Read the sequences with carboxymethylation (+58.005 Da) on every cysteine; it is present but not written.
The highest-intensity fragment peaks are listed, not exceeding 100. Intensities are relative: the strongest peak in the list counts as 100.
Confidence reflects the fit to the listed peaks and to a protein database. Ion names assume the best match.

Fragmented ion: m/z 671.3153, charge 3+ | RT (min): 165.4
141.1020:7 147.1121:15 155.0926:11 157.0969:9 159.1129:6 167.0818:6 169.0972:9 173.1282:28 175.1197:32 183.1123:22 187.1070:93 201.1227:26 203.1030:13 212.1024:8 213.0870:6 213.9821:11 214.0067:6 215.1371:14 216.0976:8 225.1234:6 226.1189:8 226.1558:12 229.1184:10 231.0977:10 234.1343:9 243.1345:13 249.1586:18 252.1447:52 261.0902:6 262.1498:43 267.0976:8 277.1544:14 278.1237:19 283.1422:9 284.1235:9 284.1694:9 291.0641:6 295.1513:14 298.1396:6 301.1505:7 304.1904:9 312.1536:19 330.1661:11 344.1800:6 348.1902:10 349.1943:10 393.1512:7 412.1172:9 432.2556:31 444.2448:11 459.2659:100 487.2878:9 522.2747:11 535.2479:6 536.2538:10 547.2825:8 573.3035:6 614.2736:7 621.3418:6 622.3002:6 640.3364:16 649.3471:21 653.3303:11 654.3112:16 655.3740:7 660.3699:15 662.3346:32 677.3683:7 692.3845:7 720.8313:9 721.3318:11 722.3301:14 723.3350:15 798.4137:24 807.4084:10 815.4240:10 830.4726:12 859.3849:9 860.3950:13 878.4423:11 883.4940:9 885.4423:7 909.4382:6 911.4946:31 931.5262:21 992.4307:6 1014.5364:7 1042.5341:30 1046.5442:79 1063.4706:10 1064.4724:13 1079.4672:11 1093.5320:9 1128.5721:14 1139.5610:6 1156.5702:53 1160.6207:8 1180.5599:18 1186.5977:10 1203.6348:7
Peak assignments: 147.1121 (y1), 173.1282 (a2), 183.1123 (b2-H2O), 201.1227 (b2), 284.1694 (y2), 312.1536 (b3-H2O), 330.1661 (b3), 522.2747 (y4), 621.3418 (y5), 692.3845 (y6), 720.8313 (y13++), 721.3318 (y13++ isotope), 807.4084 (y7), 878.4423 (y8), 1093.5320 (y10), 1180.5599 (y11)
Hits:
1. VTELECVSSQAN[Deamidated]AVHTHK, 90%
Chemical formula: C83H134N24O32S
Precursor error: -3.8 ppm
Share of listed intensity explained: 14%
Cleavages seen: 12 of 17
Source protein: Homer protein homolog 1 (HOMER1, A0A8I3X964)
Observed mass: 2010.924 Da

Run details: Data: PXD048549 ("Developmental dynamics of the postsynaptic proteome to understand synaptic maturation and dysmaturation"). Organisms in this study: Callithrix jacchus and Mus musculus. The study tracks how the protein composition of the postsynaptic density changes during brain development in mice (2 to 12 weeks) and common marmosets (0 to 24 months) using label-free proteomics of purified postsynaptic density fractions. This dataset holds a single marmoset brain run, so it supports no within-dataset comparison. Conditions of this sample: health: normal; time: adult; extract: postsynaptic density fraction. Proteolysis was carried out with trypsin. How were the spectra acquired? On Q Exactive HF-X, using HCD.